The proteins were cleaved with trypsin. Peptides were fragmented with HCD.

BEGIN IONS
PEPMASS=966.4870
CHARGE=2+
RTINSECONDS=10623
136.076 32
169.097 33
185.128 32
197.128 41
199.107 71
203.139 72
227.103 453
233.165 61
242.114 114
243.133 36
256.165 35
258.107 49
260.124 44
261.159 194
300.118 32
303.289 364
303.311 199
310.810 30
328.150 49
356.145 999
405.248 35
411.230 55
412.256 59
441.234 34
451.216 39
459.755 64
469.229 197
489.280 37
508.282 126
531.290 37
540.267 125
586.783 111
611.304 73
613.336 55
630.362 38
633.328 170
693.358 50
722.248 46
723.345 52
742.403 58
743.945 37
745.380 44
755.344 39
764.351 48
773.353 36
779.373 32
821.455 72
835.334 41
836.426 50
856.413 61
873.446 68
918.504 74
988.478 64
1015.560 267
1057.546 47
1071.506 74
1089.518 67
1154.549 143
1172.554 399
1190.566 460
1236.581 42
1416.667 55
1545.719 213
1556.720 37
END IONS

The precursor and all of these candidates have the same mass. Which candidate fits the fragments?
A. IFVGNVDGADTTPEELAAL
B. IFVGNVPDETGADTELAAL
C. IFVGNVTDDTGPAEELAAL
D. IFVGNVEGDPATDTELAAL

Choice A, IFVGNVDGADTTPEELAAL. Series b and y, matched ions: 12 for A, 6 for B, 6 for C and 6 for D.

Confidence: very high, 99%
What each peak is:
203.139 → y2+ +AL
742.403 → y7+
261.159 → b2+ +IF
531.290 → b5+ +VGN
630.362 → b6+ +V
745.380 → b7+ +D
873.446 → b9+ +GA
988.478 → b10+ +D
1089.518 → b11+ +T
1190.566 → b12+ +T
1416.667 → b14+ +PE
1545.719 → b15+ +E
185.128 → y2-H2O+
256.165 → y3-H2O+
613.336 → b6-NH3+
856.413 → b9-NH3+
1071.506 → b11-H2O+
1172.554 → b12-H2O+
233.165 → a2+
328.150 → internal TPE
356.145 → internal PEE
469.229 → internal PEEL
540.267 → internal PEELA
611.304 → internal PEELAA